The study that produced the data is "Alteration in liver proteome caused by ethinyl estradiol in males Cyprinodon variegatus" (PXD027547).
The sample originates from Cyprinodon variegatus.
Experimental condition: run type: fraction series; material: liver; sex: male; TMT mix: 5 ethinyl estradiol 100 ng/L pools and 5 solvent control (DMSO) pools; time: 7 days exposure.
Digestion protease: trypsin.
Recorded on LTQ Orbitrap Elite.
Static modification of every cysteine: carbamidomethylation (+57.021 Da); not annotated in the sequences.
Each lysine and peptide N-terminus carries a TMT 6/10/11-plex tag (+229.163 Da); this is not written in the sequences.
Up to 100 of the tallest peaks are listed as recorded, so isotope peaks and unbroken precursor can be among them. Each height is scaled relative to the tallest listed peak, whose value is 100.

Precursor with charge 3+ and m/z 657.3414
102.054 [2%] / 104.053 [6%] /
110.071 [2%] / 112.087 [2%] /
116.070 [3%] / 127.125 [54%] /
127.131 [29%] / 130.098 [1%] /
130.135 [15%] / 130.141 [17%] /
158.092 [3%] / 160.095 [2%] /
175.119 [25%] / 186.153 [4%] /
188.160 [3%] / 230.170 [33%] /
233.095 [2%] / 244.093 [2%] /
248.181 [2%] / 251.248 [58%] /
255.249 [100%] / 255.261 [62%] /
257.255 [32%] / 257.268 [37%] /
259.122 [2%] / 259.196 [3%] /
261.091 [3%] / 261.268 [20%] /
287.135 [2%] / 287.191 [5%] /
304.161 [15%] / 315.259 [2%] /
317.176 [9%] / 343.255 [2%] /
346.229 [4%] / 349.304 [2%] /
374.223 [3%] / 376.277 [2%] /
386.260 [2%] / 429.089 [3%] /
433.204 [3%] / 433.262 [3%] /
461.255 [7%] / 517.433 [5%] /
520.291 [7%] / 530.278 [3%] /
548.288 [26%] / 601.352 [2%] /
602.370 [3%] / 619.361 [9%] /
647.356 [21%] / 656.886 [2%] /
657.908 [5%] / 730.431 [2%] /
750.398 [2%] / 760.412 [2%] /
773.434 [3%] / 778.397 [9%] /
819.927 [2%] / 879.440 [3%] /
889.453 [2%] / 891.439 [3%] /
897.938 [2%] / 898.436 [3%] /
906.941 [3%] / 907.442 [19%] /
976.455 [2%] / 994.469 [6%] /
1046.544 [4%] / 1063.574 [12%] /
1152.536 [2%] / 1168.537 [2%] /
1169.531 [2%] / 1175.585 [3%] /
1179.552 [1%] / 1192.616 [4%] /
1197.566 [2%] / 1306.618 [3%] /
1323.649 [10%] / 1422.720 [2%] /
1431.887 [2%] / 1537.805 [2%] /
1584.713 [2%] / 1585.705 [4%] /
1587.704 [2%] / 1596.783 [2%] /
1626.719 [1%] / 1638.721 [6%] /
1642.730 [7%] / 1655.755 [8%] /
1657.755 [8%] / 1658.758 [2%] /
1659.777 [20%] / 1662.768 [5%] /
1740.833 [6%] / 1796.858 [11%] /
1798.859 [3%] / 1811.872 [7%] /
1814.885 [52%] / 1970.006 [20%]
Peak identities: 175.119 is y1 +R, 304.161 is y2 +E, 433.204 is y3 +E, 1063.574 is y6 +SWK, 1192.616 is y7 +E, 1323.649 is y8 +M, 1422.720 is y9 +V, 1596.783 is y11 +SS, 287.191 is b1 +G, 374.223 is b2 +S, 461.255 is b3 +S, 548.288 is b4 +S, 647.356 is b5 +V, 778.397 is b6 +M, 907.442 is b7 +E, 994.469 is b8 +S, 1537.805 is b10 +WK, 158.092 is y1-NH3, 287.135 is y2-NH3, 773.434 is y4-NH3, 1046.544 is y6-NH3, 1175.585 is y7-NH3, 1306.618 is y8-NH3, 530.278 is b4-H2O, 976.455 is b8-H2O, 889.453 is b12-H2O 2+, 259.196 is a1, 346.229 is a2, 433.262 is a3, 520.291 is a4, 619.361 is a5, 750.398 is a6, 879.440 is a7, 1970.006 is parent, 102.054 is E immonium, 104.053 is M immonium, 112.087 is R-NH3 immonium, 230.170 is tag ion, 127.125 is tag reporter, 127.131 is tag reporter, 130.135 is tag reporter, 130.141 is tag reporter
Candidate sequences:
1) GSSSVMESWKEER: confident, 99%
Modified residues: only the fixed ones; Matched intensity: 43%; Source protein: GTP cyclohydrolase 1 (A0A3Q2DTT9); Position in protein: 49-61; Organism: Cyprinodon variegatus; Observed mass: 1969.002 Da; Order not fixed by the main ion series: W9-K10